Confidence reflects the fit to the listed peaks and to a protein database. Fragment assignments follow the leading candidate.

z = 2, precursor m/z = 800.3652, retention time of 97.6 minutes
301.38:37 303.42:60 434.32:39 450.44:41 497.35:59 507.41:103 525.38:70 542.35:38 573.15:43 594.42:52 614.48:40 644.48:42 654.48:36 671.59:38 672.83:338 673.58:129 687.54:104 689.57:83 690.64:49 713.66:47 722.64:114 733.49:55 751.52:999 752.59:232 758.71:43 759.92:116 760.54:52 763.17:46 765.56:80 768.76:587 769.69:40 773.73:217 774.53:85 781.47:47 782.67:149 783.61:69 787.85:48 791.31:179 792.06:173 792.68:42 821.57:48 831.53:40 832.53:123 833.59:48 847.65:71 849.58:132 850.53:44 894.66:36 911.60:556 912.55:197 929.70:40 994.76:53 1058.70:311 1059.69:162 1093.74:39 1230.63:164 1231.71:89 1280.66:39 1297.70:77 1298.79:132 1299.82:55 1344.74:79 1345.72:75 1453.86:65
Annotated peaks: 303.42 y3 +GVK, 450.44 y4 +F, 507.41 y5 +G, 654.48 y6 +M[Oxidation], 751.52 y7 +P, 911.60 y8 +C[Carbamidomethyl], 1058.70 y9 +F, 1230.63 y10 +D[Carbamidomethyl], 1344.74 y11 +N, 672.83 y11 2+, 722.64 y12 2+ +V, 542.35 b5, 689.57 b6 +F, 849.58 b7 +C[Carbamidomethyl], 1093.74 b9 +PM[Oxidation], 1297.70 b11 +GF, 1453.86 b13 +GV, 733.49 y7-H2O, 894.66 y8-NH3, 525.38 b5-NH3, 671.59 b6-H2O, 831.53 b7-H2O, 832.53 b7-NH3, 1280.66 b11-NH3, 821.57 a7, 791.31 prec-H2O 2+, 690.64 b6 iso1, 752.59 y7 iso1, 833.59 b7-NH3 iso1, 850.53 b7 iso1, 912.55 y8 iso1, 1059.69 y9 iso1, 1231.71 y10 iso1, 1345.72 y11 iso1
Potential peptides:
- VGVND[Carbamidomethyl]FC[Carbamidomethyl]PM[Oxidation]GFGVK, probability 80%
- VGVND[Carbamidomethyl]FC[Carbamidomethyl]P[Oxidation]MGFGVK, probability 10%
Localization is not certain.
Species: Homo sapiens

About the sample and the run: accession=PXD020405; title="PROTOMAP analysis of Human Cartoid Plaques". Organism(s): Homo sapiens. Sample conditions: material: carotid atherosclerotic plaque tissue; clinical group: carotid atherosclerosis; method: SDS-PAGE in-gel tryptic digest, label-free LC-MS/MS; fraction: gel band 1. Proteins were digested with trypsin. How were the ions fragmented? By CID. Fragments were measured at unit resolution, so match them within 0.5 m/z.